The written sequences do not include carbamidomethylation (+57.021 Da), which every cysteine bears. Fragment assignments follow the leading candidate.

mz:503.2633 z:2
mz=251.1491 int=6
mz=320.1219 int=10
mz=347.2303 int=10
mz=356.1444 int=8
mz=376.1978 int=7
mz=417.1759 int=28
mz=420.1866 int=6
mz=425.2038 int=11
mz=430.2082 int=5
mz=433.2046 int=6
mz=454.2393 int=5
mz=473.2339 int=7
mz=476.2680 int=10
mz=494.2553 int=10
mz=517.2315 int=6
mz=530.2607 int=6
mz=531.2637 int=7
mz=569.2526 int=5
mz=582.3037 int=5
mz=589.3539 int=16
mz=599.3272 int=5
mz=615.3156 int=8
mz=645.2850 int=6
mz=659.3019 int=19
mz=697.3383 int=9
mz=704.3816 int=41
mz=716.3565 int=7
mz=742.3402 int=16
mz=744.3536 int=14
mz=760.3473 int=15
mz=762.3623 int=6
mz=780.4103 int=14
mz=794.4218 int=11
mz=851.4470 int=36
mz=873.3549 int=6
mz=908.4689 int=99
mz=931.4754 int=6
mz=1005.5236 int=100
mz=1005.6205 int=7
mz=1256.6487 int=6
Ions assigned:
  347.2303 y3 +TVK
  476.2680 y4 +E
  589.3539 y5 +L
  704.3816 y6 +D
  851.4470 y7 +F
  908.4689 y8 +G
  417.1759 b4
  530.2607 b5 +L
  659.3019 b6 +E
  760.3473 b7 +T
  742.3402 b7-H2O
  494.2553 prec-H2O²⁺
  1005.5236 prec
  320.1219 internal GFD
  433.2046 internal GFDL
Putative IDs:
1. PGFDLETVK (confident)
Calculated mass: 1004.5179 Da
Error: -5.8 ppm
Intensity explained: 70%
Cleavages seen: 7 of 8
Protein match: Asparagine synthetase [glutamine-hydrolyzing] (Asns, Q61024)
Organism: Mus musculus
Residues the ladder does not order: V8-K9

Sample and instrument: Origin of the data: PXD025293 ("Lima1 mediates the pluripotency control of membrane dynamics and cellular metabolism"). Taxonomy: Mus musculus. Experimental condition: treatment: proximity-dependent biotinylation of Lima1 interactors; extract: anti-biotin antibody enrichment of biotinylated peptides. Digestion protease: trypsin. These spectra were measured on timsTOF Pro. Peaks come from MaxQuant's processed lists, in which most multiply charged fragments are given as 1+.